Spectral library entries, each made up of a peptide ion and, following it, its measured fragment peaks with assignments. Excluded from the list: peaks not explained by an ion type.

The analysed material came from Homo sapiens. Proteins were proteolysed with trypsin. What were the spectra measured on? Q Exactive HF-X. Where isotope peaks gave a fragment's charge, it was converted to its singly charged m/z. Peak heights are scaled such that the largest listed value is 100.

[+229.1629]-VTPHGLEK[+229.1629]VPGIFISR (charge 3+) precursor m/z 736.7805
102.055 [4.3] = imm(E),
110.072 [19.8] = imm(H),
112.087 [3.5] = imm(R-NH3),
120.081 [13.2] = imm(F),
158.093 [4.0] = y1-NH3,
175.120 [20.5] = y1,
230.171 [100.0] = whole tag,
301.245 [13.1] = a1,
329.240 [20.9] = b1,
430.288 [19.7] = b2,
636.404 [4.0] = a4,
664.400 [6.5] = b4,
721.422 [6.7] = b5,
789.464 [23.3] = y7,
1245.795 [6.8] = y9,
1320.808 [14.3] = b8,
1374.834 [5.0] = y10,
1391.882 [8.5] = a9,
1419.877 [14.2] = b9,
1544.941 [13.1] = y12,
1573.952 [8.2] = b11,
1659.044 [3.7] = a12,
1681.999 [11.0] = y13,
1687.037 [5.3] = b12,
1779.053 [22.5] = y14,
1880.105 [5.5] = y15,
2208.336 [45.8] = prec
Match confidence: 0.99

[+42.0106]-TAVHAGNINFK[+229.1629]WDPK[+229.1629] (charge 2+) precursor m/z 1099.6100
110.071 [42.7] = imm(H),
181.109 [1.9] = internal-HA-CO,
197.093 [14.0] = b2-H2O,
209.104 [6.9] = internal-HA,
209.140 [1.1] = internal-VH-CO,
215.103 [4.1] = b2,
230.171 [28.5] = whole tag,
237.135 [1.5] = internal-VH,
266.125 [2.1] = internal-HAG,
286.177 [4.7] = a3,
308.173 [1.9] = internal-AVH,
314.172 [5.1] = b3,
376.277 [9.1] = y1,
380.168 [2.7] = internal-HAGN,
423.236 [3.9] = a4,
433.219 [1.5] = b4-H2O,
451.231 [22.8] = b4,
473.330 [100.0] = y2,
522.268 [7.7] = b5,
579.290 [3.4] = b6,
588.357 [2.7] = y3,
659.373 [2.8] = internal-K[+229.1629]WD,
665.338 [1.4] = a7,
693.334 [6.0] = b7,
774.437 [2.0] = y4,
1067.530 [1.7] = b10,
1131.696 [1.1] = y5,
1392.807 [2.1] = y7,
1424.788 [2.0] = b11,
1676.957 [2.4] = y10,
1708.870 [1.4] = b13-NH3,
1725.894 [7.3] = b13,
1747.994 [2.7] = y11,
1885.053 [3.3] = y12,
2198.220 [2.5] = prec
Match confidence: 0.99